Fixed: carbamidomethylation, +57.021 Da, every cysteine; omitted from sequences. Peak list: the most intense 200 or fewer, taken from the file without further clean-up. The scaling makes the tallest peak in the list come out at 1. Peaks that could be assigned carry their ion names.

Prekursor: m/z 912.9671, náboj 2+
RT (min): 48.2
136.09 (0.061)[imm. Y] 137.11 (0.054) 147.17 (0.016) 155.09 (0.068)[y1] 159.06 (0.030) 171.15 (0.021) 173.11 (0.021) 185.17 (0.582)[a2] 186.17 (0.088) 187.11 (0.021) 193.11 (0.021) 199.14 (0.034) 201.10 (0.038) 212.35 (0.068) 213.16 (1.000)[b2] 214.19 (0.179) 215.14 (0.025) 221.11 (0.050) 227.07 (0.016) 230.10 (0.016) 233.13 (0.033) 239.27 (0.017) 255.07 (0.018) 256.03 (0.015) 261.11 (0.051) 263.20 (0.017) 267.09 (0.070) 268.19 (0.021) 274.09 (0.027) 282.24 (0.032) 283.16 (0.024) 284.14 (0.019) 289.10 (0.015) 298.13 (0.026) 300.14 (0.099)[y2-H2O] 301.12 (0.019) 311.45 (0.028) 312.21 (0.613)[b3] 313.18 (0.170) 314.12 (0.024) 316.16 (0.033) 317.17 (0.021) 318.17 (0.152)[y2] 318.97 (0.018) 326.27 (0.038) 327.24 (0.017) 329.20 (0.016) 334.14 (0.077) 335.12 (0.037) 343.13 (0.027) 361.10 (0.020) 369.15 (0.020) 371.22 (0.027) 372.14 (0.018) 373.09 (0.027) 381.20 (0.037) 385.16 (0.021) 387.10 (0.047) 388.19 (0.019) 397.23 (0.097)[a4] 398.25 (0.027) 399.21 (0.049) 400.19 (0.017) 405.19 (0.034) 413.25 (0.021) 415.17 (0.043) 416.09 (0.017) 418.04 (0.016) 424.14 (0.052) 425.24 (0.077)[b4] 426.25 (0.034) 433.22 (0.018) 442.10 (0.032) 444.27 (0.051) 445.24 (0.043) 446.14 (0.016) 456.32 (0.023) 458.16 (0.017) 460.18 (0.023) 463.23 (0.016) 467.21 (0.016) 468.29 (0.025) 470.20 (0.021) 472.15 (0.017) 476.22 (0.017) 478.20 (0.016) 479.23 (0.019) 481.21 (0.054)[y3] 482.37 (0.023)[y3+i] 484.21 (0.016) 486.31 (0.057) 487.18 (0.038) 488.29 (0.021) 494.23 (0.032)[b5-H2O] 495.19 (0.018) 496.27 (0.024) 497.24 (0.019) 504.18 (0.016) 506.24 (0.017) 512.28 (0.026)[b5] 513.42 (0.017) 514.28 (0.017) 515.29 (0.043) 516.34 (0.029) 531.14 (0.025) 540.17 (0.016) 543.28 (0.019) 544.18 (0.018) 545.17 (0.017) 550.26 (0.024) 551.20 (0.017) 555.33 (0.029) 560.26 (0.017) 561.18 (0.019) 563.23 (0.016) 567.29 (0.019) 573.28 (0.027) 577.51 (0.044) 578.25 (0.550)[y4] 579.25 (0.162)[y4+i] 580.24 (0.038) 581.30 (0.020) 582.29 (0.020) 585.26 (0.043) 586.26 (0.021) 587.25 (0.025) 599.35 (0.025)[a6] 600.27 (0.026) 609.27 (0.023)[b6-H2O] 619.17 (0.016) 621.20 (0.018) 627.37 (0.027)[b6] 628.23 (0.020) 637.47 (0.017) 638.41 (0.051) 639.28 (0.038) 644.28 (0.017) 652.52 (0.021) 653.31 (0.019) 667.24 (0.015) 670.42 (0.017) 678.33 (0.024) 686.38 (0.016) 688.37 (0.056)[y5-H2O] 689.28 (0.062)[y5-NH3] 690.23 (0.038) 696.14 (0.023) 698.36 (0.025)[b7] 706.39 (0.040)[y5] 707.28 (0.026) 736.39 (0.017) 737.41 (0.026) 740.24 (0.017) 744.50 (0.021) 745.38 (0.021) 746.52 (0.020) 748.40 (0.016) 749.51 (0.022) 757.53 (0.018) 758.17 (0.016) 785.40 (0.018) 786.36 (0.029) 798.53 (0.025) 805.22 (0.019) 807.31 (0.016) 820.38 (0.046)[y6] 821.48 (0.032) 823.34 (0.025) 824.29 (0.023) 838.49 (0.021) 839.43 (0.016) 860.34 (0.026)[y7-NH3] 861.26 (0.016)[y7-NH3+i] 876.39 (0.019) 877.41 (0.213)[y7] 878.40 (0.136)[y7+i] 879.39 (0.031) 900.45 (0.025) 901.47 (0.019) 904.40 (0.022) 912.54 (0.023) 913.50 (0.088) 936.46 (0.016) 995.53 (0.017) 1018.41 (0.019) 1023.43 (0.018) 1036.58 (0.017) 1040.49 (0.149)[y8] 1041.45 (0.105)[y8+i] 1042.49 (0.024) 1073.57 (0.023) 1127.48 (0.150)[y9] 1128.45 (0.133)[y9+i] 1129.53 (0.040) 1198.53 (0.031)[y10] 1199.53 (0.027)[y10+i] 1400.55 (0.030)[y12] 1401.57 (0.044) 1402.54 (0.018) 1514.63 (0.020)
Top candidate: LVVISDASYGNQPYYK(+8.01)
Assignment confidence: almost certain, 99%
PTMs: a heavy SILAC label on K16; Monoisotopic mass: 1823.9185 Da; Precursor error: +0.6 ppm; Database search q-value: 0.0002; Measured neutral mass: 1823.920 Da

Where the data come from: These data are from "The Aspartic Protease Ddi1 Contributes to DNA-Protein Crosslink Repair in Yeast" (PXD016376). Origin (species): Saccharomyces cerevisiae. Sample details: material: chromatin fraction. Proteolytic enzyme: trypsin. Which instrument and fragmentation? Orbitrap Fusion and HCD. Expect fragment mass errors of up to 0.5 m/z.